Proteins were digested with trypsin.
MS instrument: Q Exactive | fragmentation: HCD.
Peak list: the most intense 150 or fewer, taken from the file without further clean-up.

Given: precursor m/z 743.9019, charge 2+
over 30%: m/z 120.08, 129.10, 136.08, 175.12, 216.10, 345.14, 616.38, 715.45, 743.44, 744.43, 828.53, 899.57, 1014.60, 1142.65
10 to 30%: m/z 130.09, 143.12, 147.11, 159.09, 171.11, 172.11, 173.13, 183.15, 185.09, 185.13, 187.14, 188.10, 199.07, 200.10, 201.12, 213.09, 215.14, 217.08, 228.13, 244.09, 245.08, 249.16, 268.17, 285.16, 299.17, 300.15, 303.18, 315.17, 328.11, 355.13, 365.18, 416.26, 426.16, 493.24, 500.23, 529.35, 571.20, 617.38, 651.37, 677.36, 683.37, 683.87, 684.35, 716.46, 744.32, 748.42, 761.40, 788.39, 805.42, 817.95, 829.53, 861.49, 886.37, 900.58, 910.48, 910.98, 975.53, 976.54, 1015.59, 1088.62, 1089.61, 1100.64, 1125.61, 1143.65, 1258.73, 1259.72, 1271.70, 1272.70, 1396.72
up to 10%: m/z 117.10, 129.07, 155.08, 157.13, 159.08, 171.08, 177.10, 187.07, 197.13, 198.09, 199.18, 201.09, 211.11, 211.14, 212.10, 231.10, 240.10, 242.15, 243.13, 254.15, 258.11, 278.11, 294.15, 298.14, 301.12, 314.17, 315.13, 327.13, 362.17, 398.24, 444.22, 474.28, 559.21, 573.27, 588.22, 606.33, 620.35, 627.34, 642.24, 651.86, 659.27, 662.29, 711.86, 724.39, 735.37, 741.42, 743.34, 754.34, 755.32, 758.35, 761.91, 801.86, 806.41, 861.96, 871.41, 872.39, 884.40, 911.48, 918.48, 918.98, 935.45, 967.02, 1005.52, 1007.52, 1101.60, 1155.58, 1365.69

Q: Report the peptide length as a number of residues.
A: It contains 13 residues.

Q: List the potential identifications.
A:
1. TNEQDALVSLLQR	highly likely

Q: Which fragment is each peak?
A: 157.13 internal-AL-CO, 159.08 internal-DA-CO, 173.13 internal-SL-CO, 175.12 y1, 185.13 internal-AL, 187.07 internal-DA, 188.10 a2, 198.09 b2-H2O, 199.07 b2-NH3, 201.12 internal-SL, 216.10 b2, 240.10 internal-EQ-H2O, 242.15 internal-LQ, 244.09 internal-NE, 258.11 internal-EQ, 300.15 internal-DAL, 303.18 y2, 315.13 internal-QDA, 327.13 b3-H2O, 328.11 b3-NH3, 345.14 b3, 416.26 y3, 529.35 y4, 571.20 b5-NH3, 588.22 b5, 616.38 y5, 617.38 y5 isotope, 642.24 b6-NH3, 659.27 b6, 715.45 y6, 754.34 b7-H2O, 755.32 b7-NH3, 828.53 y7, 829.53 y7 isotope, 871.41 b8, 899.57 y8, 900.58 y8 isotope, 1014.60 y9, 1015.59 y9 isotope, 1142.65 y10, 1143.65 y10 isotope, 1271.70 y11, 1272.70 y11 isotope